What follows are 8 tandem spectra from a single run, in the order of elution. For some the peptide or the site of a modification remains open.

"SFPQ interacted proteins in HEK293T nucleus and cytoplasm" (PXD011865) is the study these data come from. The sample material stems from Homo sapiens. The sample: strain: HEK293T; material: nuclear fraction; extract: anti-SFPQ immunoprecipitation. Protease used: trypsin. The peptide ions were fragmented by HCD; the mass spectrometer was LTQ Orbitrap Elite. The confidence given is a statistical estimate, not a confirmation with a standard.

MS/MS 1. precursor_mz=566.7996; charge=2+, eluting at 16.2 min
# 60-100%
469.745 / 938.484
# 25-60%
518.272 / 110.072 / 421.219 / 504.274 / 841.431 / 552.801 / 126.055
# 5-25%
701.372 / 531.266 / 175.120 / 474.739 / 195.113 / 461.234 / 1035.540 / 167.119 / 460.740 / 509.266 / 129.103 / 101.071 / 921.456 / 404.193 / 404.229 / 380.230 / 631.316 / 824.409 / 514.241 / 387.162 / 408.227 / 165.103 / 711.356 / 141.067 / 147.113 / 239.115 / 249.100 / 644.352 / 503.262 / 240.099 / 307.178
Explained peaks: none made
Assignment: not identified

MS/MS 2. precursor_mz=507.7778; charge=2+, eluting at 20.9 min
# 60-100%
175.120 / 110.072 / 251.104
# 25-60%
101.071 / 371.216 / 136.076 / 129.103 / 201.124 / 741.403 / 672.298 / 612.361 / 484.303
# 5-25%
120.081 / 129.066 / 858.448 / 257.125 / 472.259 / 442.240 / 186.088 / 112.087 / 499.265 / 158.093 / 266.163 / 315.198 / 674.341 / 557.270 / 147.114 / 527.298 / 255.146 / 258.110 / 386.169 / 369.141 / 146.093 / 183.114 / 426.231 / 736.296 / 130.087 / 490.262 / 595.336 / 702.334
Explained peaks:
y(1) 175.120
y(6)++ 315.198
b(2) 258.110
b(3) 386.169
y(1)-NH3 158.093
y(4)-NH3 484.303
y(6)-NH3 612.361
b(3)-NH3 369.141
a(1) 101.071
p-NH3++ 499.265
QGA internal 257.125
Imm-R-NH3 112.087
Assignment: QEQGARLGR (strong)

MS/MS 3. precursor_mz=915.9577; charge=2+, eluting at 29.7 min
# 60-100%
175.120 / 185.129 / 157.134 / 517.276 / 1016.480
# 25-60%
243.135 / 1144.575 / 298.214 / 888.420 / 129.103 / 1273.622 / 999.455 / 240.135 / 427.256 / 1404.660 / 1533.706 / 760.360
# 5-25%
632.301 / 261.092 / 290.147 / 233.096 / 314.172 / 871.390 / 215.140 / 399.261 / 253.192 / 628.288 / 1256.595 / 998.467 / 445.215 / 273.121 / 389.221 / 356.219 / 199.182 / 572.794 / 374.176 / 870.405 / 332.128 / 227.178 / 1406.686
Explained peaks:
y(1) 175.120
y(2) 290.147
y(4) 517.276
y(5) 632.301
y(6) 760.360
y(7) 888.420
y(8) 1016.480
y(9) 1144.575
y(9)++ 572.794
y(10) 1273.622
y(11) 1404.660
y(12) 1533.706
b(2) 185.129
b(3) 298.214
b(4) 427.256
y(2)-NH3 273.121
y(7)-H2O 870.405
y(7)-NH3 871.390
y(8)-H2O 998.467
y(8)-NH3 999.455
y(10)-NH3 1256.595
a(2) 157.134
a(4) 399.261
LI-CO internal 199.182
IE-CO internal 215.140
LI internal 227.178
EM-CO internal 233.096
IE internal 243.135
EM internal 261.092
LIE internal 356.219
IEM internal 374.176
Assignment: ALIEMEKQQQDQVDR (very strong)

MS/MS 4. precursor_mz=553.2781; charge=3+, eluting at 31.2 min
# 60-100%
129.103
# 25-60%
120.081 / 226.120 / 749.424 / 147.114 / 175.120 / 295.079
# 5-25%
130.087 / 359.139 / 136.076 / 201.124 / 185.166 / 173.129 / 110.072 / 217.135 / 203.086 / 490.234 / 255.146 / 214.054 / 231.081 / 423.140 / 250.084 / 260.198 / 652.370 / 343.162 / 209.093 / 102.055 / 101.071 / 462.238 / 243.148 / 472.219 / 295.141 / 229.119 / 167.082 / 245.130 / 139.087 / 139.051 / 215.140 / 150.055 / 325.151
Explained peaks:
y(1) 147.114
y(2) 260.198
y(6) 652.370
y(7) 749.424
b(2) 295.079
b(3) 423.140
y(1)-H2O 129.103
y(1)-NH3 130.087
b(2)-CH4SO 231.081
b(3)-CH4SO 359.139
PSGT internal 343.162
PSGTF internal 490.234
Imm-Q 101.071
Imm-F 120.081
Assignment: M(+15.99)M(+15.99)QPFNKPSGTFIK (strong)

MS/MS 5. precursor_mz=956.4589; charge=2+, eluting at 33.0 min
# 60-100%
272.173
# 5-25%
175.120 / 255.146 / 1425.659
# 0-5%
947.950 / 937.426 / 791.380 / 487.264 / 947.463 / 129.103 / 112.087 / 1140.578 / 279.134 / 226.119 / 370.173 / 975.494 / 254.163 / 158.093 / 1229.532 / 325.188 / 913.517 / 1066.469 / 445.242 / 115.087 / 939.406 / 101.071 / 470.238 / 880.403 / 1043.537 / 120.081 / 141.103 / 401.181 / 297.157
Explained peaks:
y(1) 175.120
y(8) 880.403
y(9) 937.426
y(10) 1066.469
y(11) 1229.532
y(13) 1425.659
y(14)++ 791.380
b(4) 487.264
b(8) 975.494
y(1)-NH3 158.093
y(4)-NH3 401.181
b(4)-NH3 470.238
p-NH3++ 947.950
Imm-R-NH3 112.087
Imm-F 120.081
Assignment: KSDRPVYEGPSMFGGER (strong)

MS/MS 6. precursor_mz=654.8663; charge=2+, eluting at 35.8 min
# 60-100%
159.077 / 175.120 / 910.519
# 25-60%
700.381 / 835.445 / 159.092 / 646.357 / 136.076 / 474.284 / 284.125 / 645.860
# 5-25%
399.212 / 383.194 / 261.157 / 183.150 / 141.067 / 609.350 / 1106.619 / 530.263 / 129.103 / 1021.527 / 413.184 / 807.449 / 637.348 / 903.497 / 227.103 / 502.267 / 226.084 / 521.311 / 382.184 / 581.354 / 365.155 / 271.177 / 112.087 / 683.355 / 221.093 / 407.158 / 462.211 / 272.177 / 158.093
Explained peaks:
y(1) 175.120
y(5) 700.381
y(7) 910.519
b(4) 399.212
b(6) 609.350
b(9) 1021.527
y(1)-NH3 158.093
y(2)-NH3 271.177
y(5)-NH3 683.355
b(4)-NH3 382.184
a(6) 581.354
p-H2O++ 645.860
p-NH3++ 646.357
PWE internal 413.184
Imm-R-NH3 112.087
Imm-W 159.092
Assignment: GRGQPLPWELR (moderate) / GRGQPLPEWLR (very weak)

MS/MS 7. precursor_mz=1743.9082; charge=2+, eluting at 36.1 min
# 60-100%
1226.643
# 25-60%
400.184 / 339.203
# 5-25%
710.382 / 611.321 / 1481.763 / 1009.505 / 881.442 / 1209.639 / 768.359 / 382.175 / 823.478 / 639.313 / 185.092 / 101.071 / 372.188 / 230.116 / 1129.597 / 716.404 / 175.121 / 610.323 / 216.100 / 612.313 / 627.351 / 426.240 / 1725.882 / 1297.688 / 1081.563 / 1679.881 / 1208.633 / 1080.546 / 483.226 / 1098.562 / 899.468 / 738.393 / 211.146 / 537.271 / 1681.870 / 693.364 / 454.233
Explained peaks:
y(6) 716.404
y(10) 1129.597
y(11) 1226.643
y(12) 1297.688
y(14) 1481.763
y(16) 1679.881
b(2) 230.116
y(11)-H2O 1208.633
y(11)-NH3 1209.639
b(5)-H2O 483.226
QPSS internal 400.184
SQPL internal 426.240
PSATP internal 454.233
PSSQPL internal 610.323
PLQSGQ internal 611.321
PPTSQQ internal 639.313
Imm-Q 101.071
Assignment: TQPSSQPLQSGQVLPSATPTPSAPPTSQQELQAK (weak)

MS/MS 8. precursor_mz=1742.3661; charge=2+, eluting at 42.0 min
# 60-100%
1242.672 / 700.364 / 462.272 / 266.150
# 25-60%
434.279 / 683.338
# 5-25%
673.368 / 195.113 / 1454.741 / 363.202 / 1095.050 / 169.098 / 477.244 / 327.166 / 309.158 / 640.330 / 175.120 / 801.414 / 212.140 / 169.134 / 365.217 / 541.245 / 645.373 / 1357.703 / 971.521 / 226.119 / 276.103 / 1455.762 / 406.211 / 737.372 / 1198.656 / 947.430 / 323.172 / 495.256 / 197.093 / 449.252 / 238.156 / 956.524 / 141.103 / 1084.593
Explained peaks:
y(1) 175.120
y(6) 700.364
y(7) 801.414
y(9) 971.521
y(10) 1084.593
y(12) 1242.672
y(13) 1357.703
y(14) 1454.741
b(3) 276.103
b(6) 541.245
b(8) 737.372
y(6)-NH3 683.338
b(4)-CH4SO 309.158
b(5)-CH4SO 406.211
b(6)-CH4SO 477.244
b(8)-CH4SO 673.368
PAG internal 226.119
PPA internal 266.150
APPG internal 323.172
PAGT internal 327.166
PPAP internal 363.202
PAPV internal 365.217
PPAPV internal 462.272
PAGTPA internal 495.256
Assignment: GAM(+15.99)PPAPVPAGTPAPPGPATM(+15.99)MPDGTLGLTPPTTER (weak) / GAM(+15.99)PPAPVPAGTPAPPGPATMM(+15.99)PDGTLGLTPPTTER (very weak)